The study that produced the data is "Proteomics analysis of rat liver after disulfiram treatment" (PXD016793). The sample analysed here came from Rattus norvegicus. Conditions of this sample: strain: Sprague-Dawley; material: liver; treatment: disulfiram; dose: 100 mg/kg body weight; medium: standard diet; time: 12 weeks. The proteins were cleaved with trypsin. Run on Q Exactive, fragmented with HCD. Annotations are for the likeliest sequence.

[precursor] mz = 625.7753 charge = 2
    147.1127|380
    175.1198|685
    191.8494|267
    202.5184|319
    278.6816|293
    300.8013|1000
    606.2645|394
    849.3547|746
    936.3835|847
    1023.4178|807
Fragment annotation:
175.1198,y1
606.2645,y5
849.3547,y8
936.3835,y9
1023.4178,y10
Suggested sequence: GGISSGGEGMQDR, probability 0.90
Mods: none
Elemental formula: C47H79N17O21S
Theoretical neutral mass: 1249.5357 Da
Backbone bonds with an ion: 5 of 12
Protein match: A-kinase anchor protein 8 (Akap8, Q63014)
Protein's organism: Rattus norvegicus
Observed mass: 1249.536 Da
Order not fixed by the main ion series: G1-I3, G6-E8, G9-D12